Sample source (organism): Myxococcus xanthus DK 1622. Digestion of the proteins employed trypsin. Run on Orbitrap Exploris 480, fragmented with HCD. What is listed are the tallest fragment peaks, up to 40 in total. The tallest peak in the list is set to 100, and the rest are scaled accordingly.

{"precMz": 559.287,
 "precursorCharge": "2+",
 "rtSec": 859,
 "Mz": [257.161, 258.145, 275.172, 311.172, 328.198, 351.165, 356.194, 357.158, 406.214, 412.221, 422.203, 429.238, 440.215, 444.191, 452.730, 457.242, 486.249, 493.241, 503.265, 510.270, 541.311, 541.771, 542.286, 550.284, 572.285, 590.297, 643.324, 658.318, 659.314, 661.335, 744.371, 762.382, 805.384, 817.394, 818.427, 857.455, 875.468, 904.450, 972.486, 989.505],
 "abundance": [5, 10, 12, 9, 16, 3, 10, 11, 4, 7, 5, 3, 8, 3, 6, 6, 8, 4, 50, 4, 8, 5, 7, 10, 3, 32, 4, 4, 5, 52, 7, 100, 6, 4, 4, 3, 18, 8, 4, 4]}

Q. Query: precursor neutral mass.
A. 1116.559 Da, calculated as (m/z − 1.00728) × 2.

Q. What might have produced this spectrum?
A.
1) GANLTASPMQK, 99%

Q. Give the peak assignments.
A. y7 at 762.382, y6 at 661.335, y4 at 503.265, y5 at 590.297, y8 at 875.468, a4 at 328.198, y2 at 275.172, internal PMQ at 357.158, parent-18^2+ at 550.284, y2-17 at 258.145, b4 at 356.194, y9-18^2+ at 486.249, b5-17 at 440.215, y7-18 at 744.371, b5 at 457.242, y2-18 at 257.161, y6-18 at 643.324, y9 at 989.505, b6-18 at 510.270, y3 at 406.214, y9-17 at 972.486, y5-18 at 572.285, y8-18 at 857.455, internal SPMQ at 444.191

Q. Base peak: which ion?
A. Peak m/z 762.382 -> y7: the last 7 residues (TASPMQK), charge 1+.

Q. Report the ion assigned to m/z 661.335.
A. The identity of the m/z 661.335 peak is y6: the last 6 residues (ASPMQK), charge 1+.

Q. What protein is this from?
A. Response regulator (MXAN_6627, Q1CXX8), residues 204 to 214.

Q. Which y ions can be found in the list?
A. y2, y3, y4, y5, y6, y7, y8 and y9.